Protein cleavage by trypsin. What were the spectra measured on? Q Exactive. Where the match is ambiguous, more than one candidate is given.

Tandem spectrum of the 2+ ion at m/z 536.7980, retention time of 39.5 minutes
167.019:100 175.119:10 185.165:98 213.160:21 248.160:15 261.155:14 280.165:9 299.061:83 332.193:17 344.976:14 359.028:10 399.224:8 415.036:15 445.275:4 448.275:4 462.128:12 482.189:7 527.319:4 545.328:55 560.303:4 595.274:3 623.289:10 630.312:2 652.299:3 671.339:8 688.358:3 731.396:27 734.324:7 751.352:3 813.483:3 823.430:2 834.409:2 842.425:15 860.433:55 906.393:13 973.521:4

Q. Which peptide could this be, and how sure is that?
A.
#1 VIEGEPSITK (0.99)

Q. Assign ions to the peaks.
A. 185.165 -> a2; 213.160 -> b2; 248.160 -> y2; 399.224 -> b4; 448.275 -> y4; 527.319 -> y5-H2O; 545.328 -> y5; 731.396 -> y7; 842.425 -> y8-H2O; 860.433 -> y8; 973.521 -> y9

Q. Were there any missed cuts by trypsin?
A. None.

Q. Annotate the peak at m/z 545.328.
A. It is y5 at m/z 545.328: the last 5 residues (PSITK), charge 1+.